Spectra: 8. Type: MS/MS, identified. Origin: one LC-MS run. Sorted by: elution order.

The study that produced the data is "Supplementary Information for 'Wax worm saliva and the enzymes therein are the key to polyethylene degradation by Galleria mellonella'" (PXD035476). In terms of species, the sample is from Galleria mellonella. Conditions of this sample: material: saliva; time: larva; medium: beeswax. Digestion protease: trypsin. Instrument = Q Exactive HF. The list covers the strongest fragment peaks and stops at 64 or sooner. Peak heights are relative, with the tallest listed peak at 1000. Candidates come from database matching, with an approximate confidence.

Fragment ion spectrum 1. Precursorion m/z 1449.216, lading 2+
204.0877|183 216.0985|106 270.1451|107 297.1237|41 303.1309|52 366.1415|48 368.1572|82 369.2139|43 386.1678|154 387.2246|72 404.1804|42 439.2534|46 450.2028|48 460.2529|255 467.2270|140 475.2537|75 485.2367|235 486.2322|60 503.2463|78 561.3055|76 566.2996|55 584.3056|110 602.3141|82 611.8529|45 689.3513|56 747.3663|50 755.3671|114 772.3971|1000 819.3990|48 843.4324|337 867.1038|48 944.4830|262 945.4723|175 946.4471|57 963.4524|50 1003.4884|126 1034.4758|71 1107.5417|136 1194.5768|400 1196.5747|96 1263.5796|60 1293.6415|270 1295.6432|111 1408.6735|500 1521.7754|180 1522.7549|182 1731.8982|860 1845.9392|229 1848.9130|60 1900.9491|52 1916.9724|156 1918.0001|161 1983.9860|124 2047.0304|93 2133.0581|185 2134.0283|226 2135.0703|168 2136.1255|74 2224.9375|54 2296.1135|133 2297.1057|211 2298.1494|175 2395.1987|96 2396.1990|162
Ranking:
- SQSTVVYSEANPLIDVSYTAPNTPTSR [firm, 99%]
Bond coverage: 20 of 26
Precursor neutral mass: 2896.417 Da
Order not shown by the fragments: S1-Q2, S8-E9, P21-N22, P24-R27
Marked peaks:
204.0877|183 [unknown] 216.0985|106 [b2] 270.1451|107 [int. TAP] 297.1237|41 [unknown] 303.1309|52 [b3] 366.1415|48 [unknown] 368.1572|82 [unknown] 369.2139|43 [unknown] 386.1678|154 [b4-H2O] 387.2246|72 [int. STVV] 404.1804|42 [b4] 439.2534|46 [int. PLID] 450.2028|48 [unknown] 460.2529|255 [y4] 467.2270|140 [unknown] 475.2537|75 [a5] 485.2367|235 [b5-H2O] 486.2322|60 [unknown] 503.2463|78 [b5] 561.3055|76 [y5] 566.2996|55 [unknown] 584.3056|110 [b6-H2O] 602.3141|82 [b6] 611.8529|45 [unknown] 689.3513|56 [unknown] 747.3663|50 [b7-H2O] 755.3671|114 [y7-NH3] 772.3971|1000 [y7] 819.3990|48 [unknown] 843.4324|337 [y8] 867.1038|48 [unknown] 944.4830|262 [y9] 945.4723|175 [unknown] 946.4471|57 [unknown] 963.4524|50 [b9-H2O] 1003.4884|126 [unknown] 1034.4758|71 [b10-H2O] 1107.5417|136 [y10] 1194.5768|400 [y11] 1196.5747|96 [unknown] 1263.5796|60 [b12] 1293.6415|270 [y12] 1295.6432|111 [unknown] 1408.6735|500 [y13] 1521.7754|180 [y14] 1522.7549|182 [unknown] 1731.8982|860 [y16] 1845.9392|229 [y17] 1848.9130|60 [unknown] 1900.9491|52 [unknown] 1916.9724|156 [y18] 1918.0001|161 [unknown] 1983.9860|124 [unknown] 2047.0304|93 [unknown] 2133.0581|185 [y20] 2134.0283|226 [unknown] 2135.0703|168 [unknown] 2136.1255|74 [unknown] 2224.9375|54 [unknown] 2296.1135|133 [y21] 2297.1057|211 [y21+i] 2298.1494|175 [unknown] 2395.1987|96 [y22] 2396.1990|162 [y22+i]

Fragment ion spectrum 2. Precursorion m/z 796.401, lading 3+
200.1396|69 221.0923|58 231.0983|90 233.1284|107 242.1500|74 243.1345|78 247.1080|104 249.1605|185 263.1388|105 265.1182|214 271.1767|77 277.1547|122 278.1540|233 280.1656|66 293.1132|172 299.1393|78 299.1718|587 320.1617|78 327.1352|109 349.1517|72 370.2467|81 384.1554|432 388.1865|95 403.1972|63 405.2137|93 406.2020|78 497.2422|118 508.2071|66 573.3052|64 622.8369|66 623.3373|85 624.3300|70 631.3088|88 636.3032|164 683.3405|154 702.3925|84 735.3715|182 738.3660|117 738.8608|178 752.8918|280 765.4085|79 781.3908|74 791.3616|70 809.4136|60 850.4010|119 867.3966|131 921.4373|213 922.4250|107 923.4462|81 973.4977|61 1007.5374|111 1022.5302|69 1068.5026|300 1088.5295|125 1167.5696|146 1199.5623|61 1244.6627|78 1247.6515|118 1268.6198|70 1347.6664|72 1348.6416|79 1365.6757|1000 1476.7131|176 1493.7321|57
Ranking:
- IGQVGYYIQPTVFADVKDDMK [good, 90%]
Bond coverage: 13 of 20
Precursor neutral mass: 2386.181 Da
Order not shown by the fragments: I1-Q3, V4-Y7, M20-K21
Marked peaks:
200.1396|69 [unknown] 221.0923|58 [int. GY] 231.0983|90 [unknown] 233.1284|107 [unknown] 242.1500|74 [int. IQ] 243.1345|78 [unknown] 247.1080|104 [unknown] 249.1605|185 [int. YI-CO] 263.1388|105 [unknown] 265.1182|214 [unknown] 271.1767|77 [a3] 277.1547|122 [int. YI] 278.1540|233 [y2] 280.1656|66 [unknown] 293.1132|172 [unknown] 299.1393|78 [int. YY-CO] 299.1718|587 [b3] 320.1617|78 [int. VGY] 327.1352|109 [int. YY] 349.1517|72 [unknown] 370.2467|81 [unknown] 384.1554|432 [int. GYY] 388.1865|95 [unknown] 403.1972|63 [unknown] 405.2137|93 [int. YIQ] 406.2020|78 [unknown] 497.2422|118 [int. GYYI] 508.2071|66 [y4] 573.3052|64 [unknown] 622.8369|66 [unknown] 623.3373|85 [unknown] 624.3300|70 [unknown] 631.3088|88 [int. PTVFAD] 636.3032|164 [y5] 683.3405|154 [y12^2] 702.3925|84 [unknown] 735.3715|182 [y6] 738.3660|117 [y13-H2O^2] 738.8608|178 [y13-NH3^2] 752.8918|280 [unknown] 765.4085|79 [unknown] 781.3908|74 [b7] 791.3616|70 [unknown] 809.4136|60 [unknown] 850.4010|119 [y7] 867.3966|131 [unknown] 921.4373|213 [y8] 922.4250|107 [unknown] 923.4462|81 [unknown] 973.4977|61 [unknown] 1007.5374|111 [unknown] 1022.5302|69 [b9] 1068.5026|300 [y9] 1088.5295|125 [unknown] 1167.5696|146 [y10] 1199.5623|61 [unknown] 1244.6627|78 [unknown] 1247.6515|118 [unknown] 1268.6198|70 [y11] 1347.6664|72 [y12-H2O] 1348.6416|79 [y12-NH3] 1365.6757|1000 [y12] 1476.7131|176 [y13-NH3] 1493.7321|57 [y13]

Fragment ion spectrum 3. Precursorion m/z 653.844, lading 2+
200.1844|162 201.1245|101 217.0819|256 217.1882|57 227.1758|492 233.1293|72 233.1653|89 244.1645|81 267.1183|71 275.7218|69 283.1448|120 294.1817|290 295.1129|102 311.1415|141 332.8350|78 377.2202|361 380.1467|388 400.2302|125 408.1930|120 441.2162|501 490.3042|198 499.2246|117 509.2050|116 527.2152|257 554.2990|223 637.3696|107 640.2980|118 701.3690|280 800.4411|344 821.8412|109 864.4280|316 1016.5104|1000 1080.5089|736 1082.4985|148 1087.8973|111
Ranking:
- LISEYFIM(ox)FK [firm, 99%]
Bond coverage: 6 of 9
Precursor neutral mass: 1305.673 Da
Order not shown by the fragments: S3-E4, F9-K10
Marked peaks:
200.1844|162 [unknown] 201.1245|101 [unknown] 217.0819|256 [unknown] 217.1882|57 [unknown] 227.1758|492 [b2] 233.1293|72 [unknown] 233.1653|89 [unknown] 244.1645|81 [unknown] 267.1183|71 [unknown] 275.7218|69 [unknown] 283.1448|120 [unknown] 294.1817|290 [y2] 295.1129|102 [unknown] 311.1415|141 [unknown] 332.8350|78 [unknown] 377.2202|361 [y3-CH4SO] 380.1467|388 [int. SEY] 400.2302|125 [unknown] 408.1930|120 [int. FIM(ox)] 441.2162|501 [y3] 490.3042|198 [y4-CH4SO] 499.2246|117 [unknown] 509.2050|116 [unknown] 527.2152|257 [int. SEYF] 554.2990|223 [y4] 637.3696|107 [y5-CH4SO] 640.2980|118 [unknown] 701.3690|280 [y5] 800.4411|344 [unknown] 821.8412|109 [unknown] 864.4280|316 [y6] 1016.5104|1000 [y8-CH4SO] 1080.5089|736 [y8] 1082.4985|148 [unknown] 1087.8973|111 [unknown]

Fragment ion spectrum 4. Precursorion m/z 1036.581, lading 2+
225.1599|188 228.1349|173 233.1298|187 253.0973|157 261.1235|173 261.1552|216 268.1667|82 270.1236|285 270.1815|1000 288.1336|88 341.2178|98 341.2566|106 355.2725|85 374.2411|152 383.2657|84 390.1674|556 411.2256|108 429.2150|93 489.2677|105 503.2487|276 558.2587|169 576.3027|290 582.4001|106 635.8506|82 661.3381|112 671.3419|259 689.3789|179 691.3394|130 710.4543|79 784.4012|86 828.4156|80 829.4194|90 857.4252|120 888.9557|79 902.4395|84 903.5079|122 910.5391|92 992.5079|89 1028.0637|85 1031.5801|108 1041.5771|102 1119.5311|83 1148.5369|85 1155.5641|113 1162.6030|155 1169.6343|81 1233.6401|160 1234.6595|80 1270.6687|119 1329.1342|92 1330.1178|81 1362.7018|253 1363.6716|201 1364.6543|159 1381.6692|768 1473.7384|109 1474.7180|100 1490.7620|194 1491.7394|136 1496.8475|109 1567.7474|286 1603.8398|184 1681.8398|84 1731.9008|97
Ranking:
- KIVQLQEAMQTILSDLNK [firm, 99%]
Bond coverage: 14 of 17
Precursor neutral mass: 2071.147 Da
Order not shown by the fragments: K1-V3, N17-K18
Marked peaks:
225.1599|188 [b2-NH3] 228.1349|173 [unknown] 233.1298|187 [unknown] 253.0973|157 [unknown] 261.1235|173 [unknown] 261.1552|216 [y2] 268.1667|82 [unknown] 270.1236|285 [unknown] 270.1815|1000 [unknown] 288.1336|88 [unknown] 341.2178|98 [int. IVQ] 341.2566|106 [b3] 355.2725|85 [unknown] 374.2411|152 [y3] 383.2657|84 [unknown] 390.1674|556 [unknown] 411.2256|108 [unknown] 429.2150|93 [unknown] 489.2677|105 [y4] 503.2487|276 [unknown] 558.2587|169 [unknown] 576.3027|290 [y5] 582.4001|106 [b5] 635.8506|82 [b11^2] 661.3381|112 [unknown] 671.3419|259 [unknown] 689.3789|179 [y6] 691.3394|130 [unknown] 710.4543|79 [b6] 784.4012|86 [unknown] 828.4156|80 [unknown] 829.4194|90 [unknown] 857.4252|120 [unknown] 888.9557|79 [unknown] 902.4395|84 [unknown] 903.5079|122 [y8] 910.5391|92 [b8] 992.5079|89 [unknown] 1028.0637|85 [precursor-NH3^2] 1031.5801|108 [y9] 1041.5771|102 [b9] 1119.5311|83 [unknown] 1148.5369|85 [unknown] 1155.5641|113 [unknown] 1162.6030|155 [y10] 1169.6343|81 [b10] 1233.6401|160 [y11] 1234.6595|80 [unknown] 1270.6687|119 [b11] 1329.1342|92 [unknown] 1330.1178|81 [unknown] 1362.7018|253 [y12] 1363.6716|201 [unknown] 1364.6543|159 [unknown] 1381.6692|768 [unknown] 1473.7384|109 [y13-NH3] 1474.7180|100 [unknown] 1490.7620|194 [y13] 1491.7394|136 [unknown] 1496.8475|109 [b13] 1567.7474|286 [unknown] 1603.8398|184 [y14] 1681.8398|84 [unknown] 1731.9008|97 [y15]

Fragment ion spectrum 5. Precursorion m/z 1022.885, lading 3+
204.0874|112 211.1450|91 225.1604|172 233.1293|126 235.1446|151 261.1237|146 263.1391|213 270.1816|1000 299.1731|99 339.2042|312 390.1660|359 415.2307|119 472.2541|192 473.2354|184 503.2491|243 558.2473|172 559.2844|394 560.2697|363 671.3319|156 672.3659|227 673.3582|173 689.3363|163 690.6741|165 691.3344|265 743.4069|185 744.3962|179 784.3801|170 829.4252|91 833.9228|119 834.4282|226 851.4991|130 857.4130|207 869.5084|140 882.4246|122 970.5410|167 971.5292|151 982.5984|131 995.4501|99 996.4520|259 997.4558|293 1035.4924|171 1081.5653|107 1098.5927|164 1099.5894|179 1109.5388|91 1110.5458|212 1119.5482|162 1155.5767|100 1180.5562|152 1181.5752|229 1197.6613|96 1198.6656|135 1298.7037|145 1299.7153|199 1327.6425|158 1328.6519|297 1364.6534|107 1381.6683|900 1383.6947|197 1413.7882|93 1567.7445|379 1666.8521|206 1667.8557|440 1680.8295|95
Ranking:
- LLGQVSVTAIGNC(cam)VNELTVQNLAISGPNGK [good, 90%]
Bond coverage: 11 of 29
Precursor neutral mass: 3065.633 Da
Order not shown by the fragments: L1-A9, G11-L17, N21-L22, P27-K30
Marked peaks:
204.0874|112 [unknown] 211.1450|91 [unknown] 225.1604|172 [unknown] 233.1293|126 [unknown] 235.1446|151 [unknown] 261.1237|146 [unknown] 263.1391|213 [unknown] 270.1816|1000 [unknown] 299.1731|99 [unknown] 339.2042|312 [unknown] 390.1660|359 [unknown] 415.2307|119 [y4] 472.2541|192 [y5] 473.2354|184 [unknown] 503.2491|243 [unknown] 558.2473|172 [unknown] 559.2844|394 [y6] 560.2697|363 [unknown] 671.3319|156 [unknown] 672.3659|227 [y7] 673.3582|173 [unknown] 689.3363|163 [unknown] 690.6741|165 [unknown] 691.3344|265 [unknown] 743.4069|185 [y8] 744.3962|179 [unknown] 784.3801|170 [unknown] 829.4252|91 [unknown] 833.9228|119 [unknown] 834.4282|226 [unknown] 851.4991|130 [b9-H2O] 857.4130|207 [unknown] 869.5084|140 [b9] 882.4246|122 [unknown] 970.5410|167 [y10] 971.5292|151 [unknown] 982.5984|131 [b10] 995.4501|99 [unknown] 996.4520|259 [unknown] 997.4558|293 [unknown] 1035.4924|171 [unknown] 1081.5653|107 [y11-NH3] 1098.5927|164 [y11] 1099.5894|179 [y11+i] 1109.5388|91 [unknown] 1110.5458|212 [unknown] 1119.5482|162 [unknown] 1155.5767|100 [unknown] 1180.5562|152 [unknown] 1181.5752|229 [unknown] 1197.6613|96 [y12] 1198.6656|135 [y12+i] 1298.7037|145 [y13] 1299.7153|199 [y13+i] 1327.6425|158 [unknown] 1328.6519|297 [unknown] 1364.6534|107 [unknown] 1381.6683|900 [unknown] 1383.6947|197 [y27-NH3^2] 1413.7882|93 [unknown] 1567.7445|379 [unknown] 1666.8521|206 [unknown] 1667.8557|440 [unknown] 1680.8295|95 [unknown]

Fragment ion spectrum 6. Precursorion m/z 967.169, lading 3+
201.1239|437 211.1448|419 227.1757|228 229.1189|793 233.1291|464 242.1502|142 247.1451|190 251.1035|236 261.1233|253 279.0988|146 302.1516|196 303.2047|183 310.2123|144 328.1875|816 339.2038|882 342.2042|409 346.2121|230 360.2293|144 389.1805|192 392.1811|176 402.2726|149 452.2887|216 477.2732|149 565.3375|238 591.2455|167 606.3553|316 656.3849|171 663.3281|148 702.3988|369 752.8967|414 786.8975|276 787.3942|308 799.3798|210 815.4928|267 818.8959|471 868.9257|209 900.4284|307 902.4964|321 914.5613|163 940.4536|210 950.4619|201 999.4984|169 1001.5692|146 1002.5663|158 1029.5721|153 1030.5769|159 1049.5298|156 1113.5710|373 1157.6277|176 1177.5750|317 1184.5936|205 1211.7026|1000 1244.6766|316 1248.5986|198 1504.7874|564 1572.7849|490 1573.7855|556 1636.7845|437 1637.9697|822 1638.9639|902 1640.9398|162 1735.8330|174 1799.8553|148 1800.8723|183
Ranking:
- GFPLQLFVVVYPYQAPVKEWESM(ox)R [good, 90%]
Bond coverage: 8 of 23
Precursor neutral mass: 2898.485 Da
Order not shown by the fragments: G1-P3, L4-L6, F7-V8, P12-Q14, P16-R24
Marked peaks:
201.1239|437 [unknown] 211.1448|419 [unknown] 227.1757|228 [unknown] 229.1189|793 [unknown] 233.1291|464 [unknown] 242.1502|142 [unknown] 247.1451|190 [unknown] 251.1035|236 [unknown] 261.1233|253 [unknown] 279.0988|146 [unknown] 302.1516|196 [b3] 303.2047|183 [unknown] 310.2123|144 [unknown] 328.1875|816 [unknown] 339.2038|882 [unknown] 342.2042|409 [unknown] 346.2121|230 [unknown] 360.2293|144 [unknown] 389.1805|192 [unknown] 392.1811|176 [unknown] 402.2726|149 [unknown] 452.2887|216 [unknown] 477.2732|149 [unknown] 565.3375|238 [unknown] 591.2455|167 [unknown] 606.3553|316 [unknown] 656.3849|171 [b6] 663.3281|148 [unknown] 702.3988|369 [unknown] 752.8967|414 [unknown] 786.8975|276 [y13-CH4SO^2] 787.3942|308 [y13-CH4SO^2+i] 799.3798|210 [unknown] 815.4928|267 [unknown] 818.8959|471 [y13^2] 868.9257|209 [unknown] 900.4284|307 [y14^2] 902.4964|321 [unknown] 914.5613|163 [unknown] 940.4536|210 [unknown] 950.4619|201 [unknown] 999.4984|169 [y16^2] 1001.5692|146 [b9] 1002.5663|158 [b9+i] 1029.5721|153 [unknown] 1030.5769|159 [unknown] 1049.5298|156 [unknown] 1113.5710|373 [y18-H2O^2] 1157.6277|176 [unknown] 1177.5750|317 [y9] 1184.5936|205 [unknown] 1211.7026|1000 [unknown] 1244.6766|316 [unknown] 1248.5986|198 [y10] 1504.7874|564 [unknown] 1572.7849|490 [y13-CH4SO] 1573.7855|556 [y13-CH4SO+i] 1636.7845|437 [y13] 1637.9697|822 [unknown] 1638.9639|902 [unknown] 1640.9398|162 [unknown] 1735.8330|174 [unknown] 1799.8553|148 [y14] 1800.8723|183 [y14+i]

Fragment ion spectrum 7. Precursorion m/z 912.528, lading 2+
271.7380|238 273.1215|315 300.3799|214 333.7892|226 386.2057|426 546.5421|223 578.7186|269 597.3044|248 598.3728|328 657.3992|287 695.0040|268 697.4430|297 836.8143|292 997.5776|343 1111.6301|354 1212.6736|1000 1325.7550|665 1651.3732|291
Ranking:
- LTGNILTDWLVNPVIR [good, 90%]
Bond coverage: 6 of 15
Precursor neutral mass: 1823.041 Da
Order not shown by the fragments: L1-N4, D8-L10, N12-R16
Marked peaks:
271.7380|238 [unknown] 273.1215|315 [int. TGN] 300.3799|214 [unknown] 333.7892|226 [unknown] 386.2057|426 [b4] 546.5421|223 [unknown] 578.7186|269 [unknown] 597.3044|248 [unknown] 598.3728|328 [y5] 657.3992|287 [unknown] 695.0040|268 [unknown] 697.4430|297 [y6] 836.8143|292 [unknown] 997.5776|343 [unknown] 1111.6301|354 [y9] 1212.6736|1000 [y10] 1325.7550|665 [y11] 1651.3732|291 [unknown]

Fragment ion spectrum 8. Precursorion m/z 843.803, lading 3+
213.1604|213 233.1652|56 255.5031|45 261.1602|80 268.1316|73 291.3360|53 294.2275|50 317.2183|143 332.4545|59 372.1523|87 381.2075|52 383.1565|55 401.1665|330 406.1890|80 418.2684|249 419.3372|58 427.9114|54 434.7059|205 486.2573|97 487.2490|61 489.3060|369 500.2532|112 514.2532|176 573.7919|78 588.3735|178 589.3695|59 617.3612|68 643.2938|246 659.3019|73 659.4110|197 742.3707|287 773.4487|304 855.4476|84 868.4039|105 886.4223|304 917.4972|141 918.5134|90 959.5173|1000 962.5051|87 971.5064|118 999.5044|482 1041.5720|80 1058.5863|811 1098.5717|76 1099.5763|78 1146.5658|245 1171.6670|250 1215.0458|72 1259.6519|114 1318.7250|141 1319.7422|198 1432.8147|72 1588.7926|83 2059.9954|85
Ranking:
- LVPSTDIEVSGLFLVDANAVATGLK [firm, 99%]
Bond coverage: 12 of 24
Precursor neutral mass: 2528.387 Da
Order not shown by the fragments: L1-V2, P3-E8, V9-G11, L12-F13, D16-A17, G23-K25
Marked peaks:
213.1604|213 [b2] 233.1652|56 [int. LF-CO] 255.5031|45 [unknown] 261.1602|80 [int. LF] 268.1316|73 [unknown] 291.3360|53 [unknown] 294.2275|50 [unknown] 317.2183|143 [y3] 332.4545|59 [unknown] 372.1523|87 [int. DANA] 381.2075|52 [unknown] 383.1565|55 [unknown] 401.1665|330 [int. PSTD] 406.1890|80 [unknown] 418.2684|249 [y4] 419.3372|58 [unknown] 427.9114|54 [unknown] 434.7059|205 [unknown] 486.2573|97 [unknown] 487.2490|61 [unknown] 489.3060|369 [y5] 500.2532|112 [unknown] 514.2532|176 [int. PSTDI] 573.7919|78 [unknown] 588.3735|178 [y6] 589.3695|59 [unknown] 617.3612|68 [unknown] 643.2938|246 [int. PSTDIE] 659.3019|73 [unknown] 659.4110|197 [y7] 742.3707|287 [unknown] 773.4487|304 [y8] 855.4476|84 [b8] 868.4039|105 [unknown] 886.4223|304 [unknown] 917.4972|141 [unknown] 918.5134|90 [unknown] 959.5173|1000 [y10] 962.5051|87 [unknown] 971.5064|118 [unknown] 999.5044|482 [unknown] 1041.5720|80 [unknown] 1058.5863|811 [y11] 1098.5717|76 [b11] 1099.5763|78 [b11+i] 1146.5658|245 [unknown] 1171.6670|250 [y12] 1215.0458|72 [unknown] 1259.6519|114 [unknown] 1318.7250|141 [unknown] 1319.7422|198 [unknown] 1432.8147|72 [unknown] 1588.7926|83 [unknown] 2059.9954|85 [unknown]